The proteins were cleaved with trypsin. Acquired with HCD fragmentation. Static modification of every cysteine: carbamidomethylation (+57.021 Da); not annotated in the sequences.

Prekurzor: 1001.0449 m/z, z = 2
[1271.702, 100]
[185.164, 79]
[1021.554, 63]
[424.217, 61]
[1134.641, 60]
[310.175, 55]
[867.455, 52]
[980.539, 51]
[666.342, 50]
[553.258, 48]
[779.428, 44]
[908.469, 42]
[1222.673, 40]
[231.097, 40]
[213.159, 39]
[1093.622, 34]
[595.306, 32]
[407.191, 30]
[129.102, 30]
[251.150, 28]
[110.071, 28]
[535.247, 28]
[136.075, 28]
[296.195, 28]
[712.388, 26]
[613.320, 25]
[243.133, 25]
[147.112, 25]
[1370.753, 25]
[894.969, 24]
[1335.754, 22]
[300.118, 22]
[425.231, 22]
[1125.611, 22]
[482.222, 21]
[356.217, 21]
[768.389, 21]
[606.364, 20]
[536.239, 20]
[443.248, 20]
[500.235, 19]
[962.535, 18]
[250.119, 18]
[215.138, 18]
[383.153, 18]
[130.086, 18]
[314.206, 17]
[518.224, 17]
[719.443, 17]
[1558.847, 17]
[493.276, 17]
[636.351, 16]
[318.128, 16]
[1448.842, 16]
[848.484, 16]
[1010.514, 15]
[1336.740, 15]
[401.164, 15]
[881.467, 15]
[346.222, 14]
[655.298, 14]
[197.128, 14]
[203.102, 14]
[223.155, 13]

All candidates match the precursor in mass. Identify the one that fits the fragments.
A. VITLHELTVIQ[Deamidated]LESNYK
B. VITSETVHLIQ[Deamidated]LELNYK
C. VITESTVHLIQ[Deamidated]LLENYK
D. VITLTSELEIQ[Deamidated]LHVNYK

The answer is C, VITESTVHLIQ[Deamidated]LLENYK. Matched b and y fragment ions: 6 for A, 19 for B, 23 for C and 6 for D.

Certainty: very strong, 99%
Identified fragments: 1271.702 y10 | 185.164 a2 | 1021.554 y8 | 424.217 y3 | 1134.641 y9 | 310.175 y2 | 867.455 b8 | 980.539 b9 | 666.342 y5 | 553.258 y4 | 779.428 y6 | 908.469 y7 | 1222.673 b11 | 231.097 int TE | 213.159 b2 | 1093.622 b10 | 407.191 y3-NH3 | 129.102 y1-H2O | 251.150 int HL | 110.071 imm. H | 535.247 y4-H2O | 136.075 imm. Y | 296.195 b3-H2O | 712.388 b7-H2O | 613.320 b6-H2O | 243.133 int IQ[Deamidated] | 147.112 y1 | 1370.753 y11 | 894.969 y15(2+) | 1335.754 b12 | 300.118 int TES-H2O | 356.217 int LIQ[Deamidated] | 536.239 y4-NH3 | 443.248 b4 | 962.535 b9-H2O | 215.138 int IT | 130.086 y1-NH3 | 314.206 b3 | 1558.847 y13 | 493.276 int HLIQ[Deamidated] | 636.351 y10(2+) | 318.128 int TES | 1448.842 b13 | 197.128 int IT-H2O | 203.102 int TE-CO | 223.155 int HL-CO